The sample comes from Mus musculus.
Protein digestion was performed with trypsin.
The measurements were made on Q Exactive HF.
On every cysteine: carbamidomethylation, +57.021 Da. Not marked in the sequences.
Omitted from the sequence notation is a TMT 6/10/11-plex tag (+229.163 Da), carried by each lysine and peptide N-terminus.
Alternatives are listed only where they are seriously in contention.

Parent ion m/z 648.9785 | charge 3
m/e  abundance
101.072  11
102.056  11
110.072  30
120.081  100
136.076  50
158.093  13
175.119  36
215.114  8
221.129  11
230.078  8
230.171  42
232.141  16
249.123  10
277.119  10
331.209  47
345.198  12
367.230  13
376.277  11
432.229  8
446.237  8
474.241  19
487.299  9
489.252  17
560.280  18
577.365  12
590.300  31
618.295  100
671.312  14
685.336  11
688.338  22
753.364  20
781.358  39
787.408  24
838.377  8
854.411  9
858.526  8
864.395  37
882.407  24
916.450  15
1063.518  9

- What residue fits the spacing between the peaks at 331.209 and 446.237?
  The gap comes to 115.028. The residue that fits is aspartate (D), residue mass 115.027.

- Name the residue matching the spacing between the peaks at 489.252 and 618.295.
  The gap amounts to 129.043; the matching residue is glutamate (E) at residue mass 129.043.

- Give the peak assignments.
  [(618.30, "b4"), (120.08, "immonium F"), (136.08, "immonium Y"), (331.21, "y3"), (230.17, "tag ion"), (781.36, "b5"), (864.40, "b6-H2O"), (175.12, "y1"), (590.30, "a4"), (882.41, "b6"), (787.41, "y7"), (688.34, "y6"), (753.36, "a5"), (560.28, "y5"), (489.25, "b3"), (232.14, "y2"), (916.45, "y8"), (671.31, "y6-NH3"), (158.09, "y1-NH3"), (345.20, "b1"), (102.06, "immonium E"), (221.13, "internal TF-CO"), (101.07, "immonium Q"), (249.12, "internal TF"), (277.12, "internal FE"), (1063.52, "y9"), (854.41, "a6"), (215.11, "y2-NH3"), (432.23, "b2"), (446.24, "y4"), (230.08, "internal ND")]

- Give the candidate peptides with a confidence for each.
  DSGEYTFEVQNDVGR 99%

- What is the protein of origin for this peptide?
  Titin (Ttn, A2ASS6), residues 5533 to 5547.